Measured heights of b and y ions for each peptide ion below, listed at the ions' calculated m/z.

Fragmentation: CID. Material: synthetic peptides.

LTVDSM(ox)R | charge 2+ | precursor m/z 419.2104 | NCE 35
175.119 1 y1
215.139 35 b2
262.610 1 y4++
312.145 9 y5++
314.207 1 b3
322.154 1 y2
362.668 3 y6++
409.186 9 y3
429.234 3 b4
516.266 1 b5
524.213 30 y4
623.282 100 y5
663.302 1 b6
724.329 9 y6

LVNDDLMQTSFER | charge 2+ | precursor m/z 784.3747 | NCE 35
304.162 7 y2
327.203 8 b3
384.188 2 y6++
442.230 10 b4
449.708 1 y7++
451.230 26 y3
506.250 2 y8++
538.262 54 y4
557.257 21 b5
563.763 1 y9++
621.277 4 y10++
639.310 71 y5
670.341 30 b6
678.298 44 y11++
727.833 16 y12++
767.368 100 y6
801.381 19 b7
898.409 75 y7
929.440 25 b8
1011.493 28 y8
1030.487 16 b9
1117.519 10 b10
1126.520 31 y9
1241.547 10 y10
1264.588 22 b11
1355.590 38 y11
1393.630 11 b12
1454.658 2 y12

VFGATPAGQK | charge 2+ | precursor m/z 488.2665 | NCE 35
147.113 1 y1
247.144 32 b2
250.645 1 y5++
275.171 1 y2
301.169 1 y6++
304.166 7 b3
332.193 1 y3
365.198 1 y8++
375.203 9 b4
403.230 1 y4
438.732 18 y9++
476.250 6 b5
500.283 18 y5
573.303 1 b6
601.330 23 y6
644.340 1 b7
672.367 6 y7
701.362 1 b8
729.389 100 y8
829.420 1 b9
876.457 4 y9

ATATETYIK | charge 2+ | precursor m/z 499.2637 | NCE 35
147.113 11 y1
173.092 23 b2
244.129 21 b3
260.197 9 y2
327.179 6 y5++
345.177 11 b4
377.703 2 y6++
413.221 16 y7++
423.260 18 y3
463.745 15 y8++
474.219 8 b5
524.308 22 y4
575.267 7 b6
653.350 26 y5
738.330 45 b7
754.398 49 y6
825.435 100 y7
851.415 65 b8
926.483 1 y8

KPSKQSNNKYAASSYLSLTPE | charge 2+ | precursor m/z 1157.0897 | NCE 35
346.161 1 y3
441.282 1 b4
459.245 1 y4
546.277 1 y5
569.341 1 b5
588.312 1 b10++
656.373 1 b6
659.349 1 b12++
659.361 1 y6
702.865 1 b13++
715.364 1 y13++
746.381 1 b14++
770.416 1 b7
772.386 1 y14++
822.424 1 y7
827.913 1 b15++
829.407 1 y15++
872.923 1 y16++
884.455 9 b16++
884.458 9 b8
909.456 1 y8
927.971 5 b17++
936.952 1 y17++
984.513 25 b18++
996.488 1 y9
1001.000 1 y18++
1012.553 7 b9
1035.037 100 b19++
1044.516 4 y19++
1067.526 1 y10
1083.563 3 b20++
1093.042 2 y20++
1138.563 1 y11
1175.617 2 b10
1246.654 3 b11
1301.626 1 y12
1317.691 3 b12
1404.723 1 b13
1429.721 1 y13
1491.755 1 b14
1543.764 1 y14
1654.818 2 b15
1657.807 1 y15
1744.839 1 y16
1767.902 1 b16
1854.934 1 b17
1872.897 1 y17
1968.019 1 b18